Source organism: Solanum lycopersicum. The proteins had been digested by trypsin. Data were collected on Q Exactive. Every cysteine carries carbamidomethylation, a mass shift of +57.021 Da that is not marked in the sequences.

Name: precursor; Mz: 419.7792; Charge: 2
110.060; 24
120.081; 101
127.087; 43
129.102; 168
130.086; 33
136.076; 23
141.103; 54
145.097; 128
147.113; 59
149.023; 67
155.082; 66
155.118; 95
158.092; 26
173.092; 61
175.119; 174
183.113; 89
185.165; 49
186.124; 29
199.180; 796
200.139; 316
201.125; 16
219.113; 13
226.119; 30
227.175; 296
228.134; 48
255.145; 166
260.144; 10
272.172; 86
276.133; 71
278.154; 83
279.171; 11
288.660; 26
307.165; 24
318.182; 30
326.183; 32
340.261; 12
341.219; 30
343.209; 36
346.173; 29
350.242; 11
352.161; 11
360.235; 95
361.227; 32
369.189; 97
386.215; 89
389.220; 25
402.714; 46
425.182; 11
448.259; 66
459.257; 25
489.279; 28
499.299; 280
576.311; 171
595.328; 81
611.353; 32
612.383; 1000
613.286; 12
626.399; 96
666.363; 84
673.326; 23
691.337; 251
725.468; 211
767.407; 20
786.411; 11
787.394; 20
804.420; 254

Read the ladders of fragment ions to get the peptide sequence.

A precursor at m/z 419.7792 with charge 2+ means a neutral mass of 837.544 Da.

y series, read from the C-terminus, starting from water plus a proton (19.018):
y1 175.119: +156.101 = R
y2 272.172: +97.053 = P
y3 386.215: +114.043 = N
y4 499.299: +113.084 = L/I
y5 612.383: +113.084 = L/I
y6 725.468: +113.085 = L/I
Intact peptide (MH+) less the final y ion: 113.08 = L/I

b series read N-terminus first; origin at a proton (1.007):
b2 227.175: +226.168 = a gap consistent with L/I + L/I
b3 340.261: +113.086 = L/I

The spectrum matches IILINPR, whose calculated mass is 837.544 Da. Note that the steps do not separate L from I.

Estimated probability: 0.99
What each peak is:
ion	m/z
y5	612.383
a2	199.180
int IN-CO	200.139
b2	227.175
y4	499.299
y6	725.468
y1	175.119
y2-NH3	255.145
y3-NH3	369.189
y3	386.215
y2	272.172
int IN	228.134
int LIN	341.219
y1-NH3	158.092
b3	340.261